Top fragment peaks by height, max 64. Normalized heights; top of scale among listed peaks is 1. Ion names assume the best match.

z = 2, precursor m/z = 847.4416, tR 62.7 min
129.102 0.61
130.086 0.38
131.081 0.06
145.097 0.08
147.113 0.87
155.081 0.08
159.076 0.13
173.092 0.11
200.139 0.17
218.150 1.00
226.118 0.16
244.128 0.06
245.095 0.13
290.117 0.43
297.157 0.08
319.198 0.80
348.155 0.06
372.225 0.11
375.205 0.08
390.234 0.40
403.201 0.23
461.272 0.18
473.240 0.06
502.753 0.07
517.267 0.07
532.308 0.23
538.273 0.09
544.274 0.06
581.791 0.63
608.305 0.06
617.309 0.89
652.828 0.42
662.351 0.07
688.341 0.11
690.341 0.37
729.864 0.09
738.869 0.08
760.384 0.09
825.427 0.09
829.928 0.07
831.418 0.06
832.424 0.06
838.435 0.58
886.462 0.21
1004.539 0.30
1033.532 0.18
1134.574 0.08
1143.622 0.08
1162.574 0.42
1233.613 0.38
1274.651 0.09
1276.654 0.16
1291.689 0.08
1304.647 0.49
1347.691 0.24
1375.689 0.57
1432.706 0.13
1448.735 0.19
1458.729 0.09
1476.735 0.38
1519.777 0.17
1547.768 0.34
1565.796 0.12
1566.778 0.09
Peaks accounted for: 129.10: y1-H2O, 130.09: y1-NH3, 131.08: a2, 145.10: int AT-CO, 147.11: y1, 155.08: int AT-H2O, 159.08: b2, 173.09: int AT, 200.14: y2-H2O, 218.15: y2, 226.12: int AAT-H2O, 244.13: int AAT, 290.12: b3, 319.20: y3, 348.16: int FEA, 372.23: y4-H2O, 375.21: a4, 390.23: y4, 403.20: b4, 461.27: y5, 473.24: int PVFE, 517.27: b9^2, 532.31: y6, 544.27: int PVFEA, 581.79: b10^2, 608.31: b11-H2O^2, 617.31: b11^2, 652.83: b12^2, 662.35: a6, 688.34: b13^2, 690.34: b6, 729.86: b14-H2O^2, 738.87: b14^2, 838.44: prec-H2O^2, 886.46: b8, 1004.54: y10, 1033.53: b9, 1134.57: a10, 1143.62: y11-NH3, 1162.57: b10, 1233.61: b11, 1274.65: y12-NH3, 1276.65: a12, 1291.69: y12, 1304.65: b12, 1347.69: a13, 1375.69: b13, 1448.74: a14, 1458.73: b14-H2O, 1476.74: b14, 1519.78: a15, 1547.77: b15
Potential peptides:
* SAMIMRPVFEAAATAK (99%)
Modified residues: none
Formula: C74H124N20O21S2
Monoisotopic mass: 1692.8691 Da
Precursor error: -0.3 ppm
Bond coverage: 12 of 15
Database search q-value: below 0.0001
Source protein: Malate dehydrogenase (Oxaloacetate-decarboxylating) (NADP(+))., Phosphate acetyltransferase (Pden_2224, A1B472)
Organism: Paracoccus denitrificans
Order taken from the database: S1-A2, M5-R6, P7-V8

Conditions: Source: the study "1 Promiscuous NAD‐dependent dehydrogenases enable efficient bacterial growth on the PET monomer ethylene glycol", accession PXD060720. Source species: Paracoccus denitrificans SD1. Conditions of this sample: material: cells. The digest was prepared with trypsin. These are HCD spectra acquired on Orbitrap Exploris 480.